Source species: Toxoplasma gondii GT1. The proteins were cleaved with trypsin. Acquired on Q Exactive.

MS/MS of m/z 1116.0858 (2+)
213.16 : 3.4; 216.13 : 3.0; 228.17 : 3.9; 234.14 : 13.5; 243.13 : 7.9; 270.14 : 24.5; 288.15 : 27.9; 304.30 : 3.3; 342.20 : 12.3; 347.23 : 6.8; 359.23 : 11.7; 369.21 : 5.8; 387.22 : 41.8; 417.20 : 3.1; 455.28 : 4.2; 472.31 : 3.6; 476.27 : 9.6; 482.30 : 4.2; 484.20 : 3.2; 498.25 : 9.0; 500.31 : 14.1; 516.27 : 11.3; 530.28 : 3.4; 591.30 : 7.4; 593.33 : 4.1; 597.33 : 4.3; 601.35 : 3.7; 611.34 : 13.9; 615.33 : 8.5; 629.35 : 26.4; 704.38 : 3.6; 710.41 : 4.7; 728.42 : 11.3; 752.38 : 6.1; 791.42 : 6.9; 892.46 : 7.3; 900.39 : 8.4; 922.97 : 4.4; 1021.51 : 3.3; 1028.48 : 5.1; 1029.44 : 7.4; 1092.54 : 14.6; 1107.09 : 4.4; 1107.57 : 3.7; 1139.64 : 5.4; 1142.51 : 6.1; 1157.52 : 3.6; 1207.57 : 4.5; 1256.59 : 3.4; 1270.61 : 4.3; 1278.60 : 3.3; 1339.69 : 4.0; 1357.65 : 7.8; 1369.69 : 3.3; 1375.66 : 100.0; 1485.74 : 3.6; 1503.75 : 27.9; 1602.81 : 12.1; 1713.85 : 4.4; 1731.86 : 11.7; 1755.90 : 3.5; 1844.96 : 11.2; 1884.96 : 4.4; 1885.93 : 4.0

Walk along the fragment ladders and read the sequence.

The neutral mass calculated from the precursor m/z 1116.0858 and charge 2+ is 2230.157 Da.

The y ions, taken from the C-terminus, build up from water plus a proton (19.018):
y2 234.14: +215.12 = a gap that may be K + S (this step gives no order)
y3 347.23: +113.09 = L/I
y4 476.27: +129.04 = E
y5 591.30: +115.03 = D
y6 704.38: +113.08 = L/I
y7 791.42: +87.04 = S
y8 892.46: +101.04 = T
y9 1021.51: +129.05 = E
y10 1092.54: +71.03 = A
y11 1207.57: +115.03 = D
y12 1278.60: +71.03 = A
y13 1375.66: +97.06 = P
y14 1503.75: +128.09 = K
y15 1602.81: +99.06 = V
y16 1731.86: +129.05 = E
y17 1844.96: +113.10 = L/I
How far from the last y ion to MH+? 386.20 = an unassigned stretch

From a start of one proton (1.007), the b ions read from the N-terminal end:
b ion 288.15: +287.14 = a gap that may be M + R, or T + W (this step gives no order)
b ion 387.22: +99.07 = V
b ion 500.31: +113.09 = L/I
b ion 629.35: +129.04 = E
b ion 728.42: +99.07 = V
b ion 1755.90: +1027.48 = an unassigned stretch

Sequence with mass gaps: [gap 287.14]VLEVKPADAETSLDEL[gap 215.12]. L is written for L/I.

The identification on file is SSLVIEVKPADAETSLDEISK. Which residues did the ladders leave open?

287.14 = SSL (calculated 287.148)
215.12 = SK (calculated 215.127)
The peptide's calculated mass is 2230.158 Da.

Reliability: 0.99
Fragment annotation:
* 213.16 = int(LV)
* 216.13 = y_2-H2O
* 228.17 = int(VK)
* 234.14 = y_2
* 243.13 = int(IE)
* 270.14 = b_3-H2O
* 288.15 = b_3
* 342.20 = int(VIE)
* 347.23 = y_3
* 359.23 = a_4
* 369.21 = b_4-H2O
* 387.22 = b_4
* 417.20 = int(TSLD)
* 455.28 = int(LVIE)
* 472.31 = a_5
* 476.27 = y_4
* 482.30 = b_5-H2O
* 484.20 = int(PADAE)
* 500.31 = b_5
* 591.30 = y_5
* 597.33 = b_12-NH3++
* 601.35 = a_6
* 611.34 = b_6-H2O
* 629.35 = b_6
* 704.38 = y_6
* 710.41 = b_7-H2O
* 728.42 = b_7
* 752.38 = y_14++
* 791.42 = y_7
* 892.46 = y_8
* 922.97 = y_17++
* 1021.51 = y_9
* 1092.54 = y_10
* 1107.09 = prec-H2O++
* 1107.57 = prec-NH3++
* 1207.57 = y_11
* 1278.60 = y_12
* 1357.65 = y_13-H2O
* 1375.66 = y_13
* 1485.74 = y_14-H2O
* 1503.75 = y_14
* 1602.81 = y_15
* 1713.85 = y_16-H2O
* 1731.86 = y_16
* 1755.90 = b_17
* 1844.96 = y_17